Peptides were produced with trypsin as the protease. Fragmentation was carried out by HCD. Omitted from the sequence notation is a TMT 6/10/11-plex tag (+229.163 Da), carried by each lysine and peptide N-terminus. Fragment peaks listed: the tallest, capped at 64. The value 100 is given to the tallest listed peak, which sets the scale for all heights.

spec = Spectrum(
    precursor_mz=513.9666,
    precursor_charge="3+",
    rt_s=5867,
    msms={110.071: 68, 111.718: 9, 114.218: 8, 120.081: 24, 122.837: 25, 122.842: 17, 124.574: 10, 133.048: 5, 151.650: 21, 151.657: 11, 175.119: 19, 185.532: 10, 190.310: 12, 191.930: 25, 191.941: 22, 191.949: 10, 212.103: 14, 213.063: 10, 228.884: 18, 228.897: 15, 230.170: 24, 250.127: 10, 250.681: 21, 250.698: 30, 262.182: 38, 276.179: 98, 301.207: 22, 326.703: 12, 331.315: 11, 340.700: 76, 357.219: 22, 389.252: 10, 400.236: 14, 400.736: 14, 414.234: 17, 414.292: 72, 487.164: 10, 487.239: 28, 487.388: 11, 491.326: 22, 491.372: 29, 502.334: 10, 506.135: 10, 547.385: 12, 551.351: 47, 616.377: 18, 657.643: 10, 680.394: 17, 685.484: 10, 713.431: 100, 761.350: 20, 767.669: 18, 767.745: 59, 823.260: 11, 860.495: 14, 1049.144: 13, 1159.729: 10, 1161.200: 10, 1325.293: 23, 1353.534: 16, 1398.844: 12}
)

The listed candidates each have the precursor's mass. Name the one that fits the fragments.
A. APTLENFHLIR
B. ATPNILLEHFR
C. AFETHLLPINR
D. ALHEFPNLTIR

D, sequence ALHEFPNLTIR. The number of matched b and y ions is 3 for A, 2 for B, 2 for C and 14 for D.

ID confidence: firm
Fragment matches: 110.071: immonium H; 120.081: immonium F; 175.119: y1; 212.103: PN internal; 230.170: cleaved tag; 276.179: b3(2+); 301.207: b1; 340.700: b4(2+); 357.219: y6(2+); 389.252: y3; 414.234: b5(2+); 414.292: b2; 502.334: y4; 551.351: b3; 616.377: y5; 680.394: b4; 713.431: y6; 860.495: y7